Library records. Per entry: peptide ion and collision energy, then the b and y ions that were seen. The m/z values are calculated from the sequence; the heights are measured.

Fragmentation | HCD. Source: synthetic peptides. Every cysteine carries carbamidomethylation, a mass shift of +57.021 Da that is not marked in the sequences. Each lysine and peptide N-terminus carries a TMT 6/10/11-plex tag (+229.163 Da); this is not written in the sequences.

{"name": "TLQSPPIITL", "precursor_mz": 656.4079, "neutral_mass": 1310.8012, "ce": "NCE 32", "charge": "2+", "peakList": [[659.393, 100, "b4+"], [233.150, 70, "y2+"], [966.582, 68, "b7+"], [572.361, 29, "b3+"], [1079.666, 23, "b8+"], [653.423, 10, "y6+"], [132.102, 7, "y1+"], [444.302, 7, "b2+"], [346.234, 6, "y3+"], [556.370, 6, "y5+"], [331.218, 3, "b1+"], [756.445, 3, "b5+"], [853.498, 1, "b6+"]]}

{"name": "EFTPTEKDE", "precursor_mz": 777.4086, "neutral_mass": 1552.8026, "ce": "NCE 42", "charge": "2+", "peakList": [[359.213, 100, "b1+"], [506.281, 70, "b2+"], [947.488, 61, "y6+"], [607.329, 57, "b3+"], [620.345, 33, "y3+"], [749.388, 15, "y4+"], [934.472, 12, "b6+"], [1048.536, 11, "y7+"], [703.882, 10, "b8++"], [850.436, 10, "y5+"], [1195.604, 10, "y8+"], [805.429, 8, "b5+"], [704.382, 7, "b4+"], [646.369, 3, "b7++"], [148.060, 1, "y1+"]]}

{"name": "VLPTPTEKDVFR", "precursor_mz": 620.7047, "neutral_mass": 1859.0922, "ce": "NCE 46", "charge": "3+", "peakList": [[329.239, 100, "b1+"], [442.323, 81, "b2+"], [421.256, 56, "y3+"], [175.119, 54, "y1+"], [610.845, 16, "y8++"], [640.423, 16, "b4+"], [1220.684, 16, "y8+"], [709.896, 11, "y10++"], [322.187, 10, "y2+"], [1418.784, 9, "y10+"], [536.283, 7, "y4+"], [720.429, 7, "b9++"], [893.541, 5, "y5+"], [447.274, 4, "y5++"], [661.369, 4, "y9++"], [539.375, 3, "b3+"], [1123.631, 3, "y7+"], [1321.731, 3, "y9+"], [766.438, 2, "y11++"], [1022.583, 2, "y6+"], [1531.868, 2, "y11+"], [511.795, 1, "y6++"], [562.319, 1, "y7++"]]}

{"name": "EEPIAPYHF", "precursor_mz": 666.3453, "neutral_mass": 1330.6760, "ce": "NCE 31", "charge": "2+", "peakList": [[769.429, 100, "b5+"], [1029.545, 80, "b7+"], [303.145, 50, "y2+"], [698.392, 35, "b4+"], [488.255, 22, "b2+"], [563.261, 19, "y4+"], [583.806, 14, "b8++"], [866.482, 10, "b6+"], [585.308, 8, "b3+"], [634.298, 6, "y5+"], [359.213, 5, "b1+"], [466.208, 4, "y3+"], [844.435, 4, "y7+"]]}

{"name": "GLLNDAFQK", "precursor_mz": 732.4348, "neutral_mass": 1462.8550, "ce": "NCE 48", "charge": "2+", "peakList": [[287.192, 100, "b1+"], [400.276, 96, "b2+"], [742.430, 52, "b5+"], [376.276, 43, "y1+"], [513.360, 31, "b3+"], [504.334, 14, "y2+"], [627.403, 13, "b4+"], [813.467, 10, "b6+"], [722.440, 8, "y4+"], [651.403, 7, "y3+"], [960.535, 3, "b7+"], [951.510, 2, "y6+"]]}

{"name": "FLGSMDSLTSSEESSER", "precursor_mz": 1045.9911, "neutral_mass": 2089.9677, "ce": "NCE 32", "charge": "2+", "peakList": [[880.444, 100, "b6+"], [377.239, 88, "b1+"], [1211.539, 75, "y11+"], [490.323, 62, "b2+"], [175.119, 50, "y1+"], [478.226, 38, "y4+"], [607.268, 38, "y5+"], [547.344, 25, "b3+"], [634.376, 25, "b4+"], [1080.560, 25, "b8+"], [910.375, 12, "y8+"], [967.476, 12, "b7+"], [1011.423, 12, "y9+"], [1181.607, 12, "b9+"], [1326.566, 12, "y12+"], [1601.660, 12, "y15+"]]}

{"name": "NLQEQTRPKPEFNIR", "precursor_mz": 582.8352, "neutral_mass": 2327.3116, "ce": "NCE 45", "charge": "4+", "peakList": [[344.213, 100, "b1+"], [175.119, 96, "y1+"], [457.297, 62, "b2+"], [585.356, 55, "b3+"], [775.410, 51, "y6+"], [549.314, 36, "y4+"], [615.364, 33, "y8++"], [714.398, 32, "b4+"], [550.307, 18, "b7++"], [594.009, 15, "b11+++"], [943.505, 15, "b6+"], [842.457, 14, "b5+"], [288.203, 12, "y2+"], [872.489, 9, "y12++"], [402.246, 8, "y3+"], [678.357, 8, "y5+"], [681.046, 8, "b13+++"], [936.518, 7, "y13++"], [993.060, 6, "y14++"], [1229.720, 5, "y8+"], [518.644, 4, "b9+++"], [566.837, 4, "y7++"], [662.376, 4, "y14+++"], [807.968, 4, "y11++"], [388.208, 3, "y6++"], [496.295, 2, "y10+++"], [598.833, 2, "b8++"]]}

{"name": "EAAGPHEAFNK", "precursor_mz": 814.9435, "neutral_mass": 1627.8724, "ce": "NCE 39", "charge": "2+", "peakList": [[430.250, 100, "b2+"], [359.213, 95, "b1+"], [558.308, 91, "b4+"], [708.424, 90, "y4+"], [501.287, 88, "b3+"], [490.319, 58, "y2+"], [921.463, 56, "b7+"], [376.276, 55, "y1+"], [792.420, 55, "b6+"], [637.387, 53, "y3+"], [837.467, 49, "y5+"], [1128.600, 34, "y8+"], [992.500, 30, "b8+"], [1071.578, 29, "y7+"], [974.526, 19, "y6+"], [1270.674, 19, "y10+"], [1199.637, 18, "y9+"], [461.235, 16, "b7++"], [635.841, 15, "y10++"], [496.754, 14, "b8++"], [1139.568, 13, "b9+"], [487.766, 12, "y6++"], [655.361, 12, "b5+"], [1253.611, 12, "b10+"], [396.714, 11, "b6++"], [536.293, 10, "y7++"], [564.804, 10, "y8++"], [600.322, 7, "y9++"], [570.288, 2, "b9++"], [627.309, 2, "b10++"]]}

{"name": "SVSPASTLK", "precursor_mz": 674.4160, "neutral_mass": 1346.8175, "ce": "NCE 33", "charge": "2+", "peakList": [[845.529, 100, "y6+"], [503.303, 90, "b3+"], [376.276, 72, "y1+"], [932.561, 65, "y7+"], [416.271, 63, "b2+"], [317.202, 53, "b1+"], [677.440, 23, "y4+"], [1031.630, 21, "y8+"], [489.360, 18, "y2+"], [972.556, 18, "b8+"], [590.407, 16, "y3+"], [859.472, 15, "b7+"], [671.393, 14, "b5+"]]}

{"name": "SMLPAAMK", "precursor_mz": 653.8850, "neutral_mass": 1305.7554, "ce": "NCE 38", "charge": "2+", "peakList": [[448.243, 100, "b2+"], [746.443, 73, "y5+"], [561.327, 59, "b3+"], [317.202, 54, "b1+"], [376.276, 41, "y1+"], [507.316, 21, "y2+"], [578.353, 18, "y3+"], [729.417, 10, "b5+"], [649.390, 9, "y4+"], [800.454, 9, "b6+"], [859.527, 7, "y6+"], [373.725, 3, "y5++"], [658.380, 3, "b4+"], [931.494, 3, "b7+"], [990.568, 3, "y7+"]]}

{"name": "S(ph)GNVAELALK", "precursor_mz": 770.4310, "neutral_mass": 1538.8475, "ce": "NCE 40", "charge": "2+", "peakList": [[376.276, 100, "y1+"], [489.360, 45, "y2+"], [560.397, 31, "y3+"], [673.481, 27, "y4+"], [873.561, 19, "y6+"], [397.169, 14, "b1+"], [802.524, 14, "y5+"], [667.301, 10, "b4+"], [568.233, 8, "b3+"], [867.381, 8, "b6+"], [738.339, 6, "b5+"], [980.465, 3, "b7+"]]}

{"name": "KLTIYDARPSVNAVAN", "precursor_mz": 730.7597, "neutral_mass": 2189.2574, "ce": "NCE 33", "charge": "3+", "peakList": [[944.556, 100, "b13++"], [596.871, 82, "b6++"], [133.061, 62, "y1+"], [204.098, 44, "y2+"], [994.091, 44, "b14++"], [401.284, 35, "b3++"], [909.038, 35, "b12++"], [457.826, 24, "b4++"], [1192.734, 21, "b6+"], [710.440, 15, "b8++"], [998.538, 15, "y10+"], [1029.609, 15, "b15++"], [294.218, 12, "b1++"], [350.760, 12, "b2++"], [539.357, 6, "b5++"], [587.428, 6, "b1+"], [700.512, 6, "b2+"], [852.016, 6, "b11++"], [303.166, 3, "y3+"], [632.389, 3, "b7++"], [802.482, 3, "b10++"], [1113.565, 3, "y11+"], [1276.628, 3, "y12+"]]}

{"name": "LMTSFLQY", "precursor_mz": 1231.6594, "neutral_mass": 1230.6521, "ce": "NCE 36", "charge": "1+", "peakList": [[662.374, 100, "b4+"], [343.254, 79, "b1+"], [809.443, 68, "b5+"], [474.295, 67, "b2+"], [575.342, 63, "b3+"], [922.527, 30, "b6+"], [1050.586, 9, "b7+"]]}

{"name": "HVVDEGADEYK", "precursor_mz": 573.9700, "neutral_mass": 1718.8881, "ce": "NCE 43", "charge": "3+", "peakList": [[367.229, 100, "b1+"], [376.276, 73, "y1+"], [466.298, 69, "b2+"], [539.339, 51, "y2+"], [340.700, 31, "b4++"], [680.393, 26, "b4+"], [565.366, 24, "b3+"], [668.382, 14, "y3+"], [783.409, 12, "y4+"], [433.732, 11, "b6++"], [866.457, 7, "b6+"], [233.652, 6, "b2++"], [405.221, 6, "b5++"], [809.435, 5, "b5+"], [184.118, 4, "b1++"], [283.187, 4, "b3++"], [854.446, 2, "y5+"], [911.467, 2, "y6+"], [1052.521, 2, "b8+"], [270.173, 1, "y2++"]]}